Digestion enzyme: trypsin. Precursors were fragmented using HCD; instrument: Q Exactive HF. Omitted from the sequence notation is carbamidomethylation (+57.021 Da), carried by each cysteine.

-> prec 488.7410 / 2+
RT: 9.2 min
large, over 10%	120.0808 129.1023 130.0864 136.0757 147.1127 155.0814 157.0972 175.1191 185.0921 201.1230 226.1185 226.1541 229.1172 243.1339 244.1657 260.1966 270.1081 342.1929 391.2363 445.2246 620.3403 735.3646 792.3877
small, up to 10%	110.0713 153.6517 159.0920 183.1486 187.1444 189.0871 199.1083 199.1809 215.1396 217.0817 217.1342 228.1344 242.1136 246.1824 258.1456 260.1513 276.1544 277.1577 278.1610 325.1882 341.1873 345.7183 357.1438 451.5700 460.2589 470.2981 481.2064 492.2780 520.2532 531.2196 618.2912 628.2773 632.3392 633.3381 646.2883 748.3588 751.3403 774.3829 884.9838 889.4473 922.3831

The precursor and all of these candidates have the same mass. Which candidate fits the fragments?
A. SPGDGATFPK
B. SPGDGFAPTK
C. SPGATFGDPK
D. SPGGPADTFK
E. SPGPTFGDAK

Answer: A
b and y ions matched in the spectrum: 12 for A, 9 for B, 9 for C, 7 for D and 7 for E.

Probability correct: 99%
Peak annotations: y1 +K 147.1127, y2 +P 244.1657, y3 +F 391.2363, y4 +T 492.2780, y6 +GA 620.3403, y7 +D 735.3646, y8 +G 792.3877, y9 +P 889.4473, y9(2+) 445.2246, b2 +SP 185.0921, b3 +G 242.1136, b4 +D 357.1438, y1-18 129.1023, y1-17 130.0864, y2-18 226.1541, y8-18 774.3829, a2 157.0972, PG internal 155.0814, PGD internal 270.1081, Imm-F 120.0808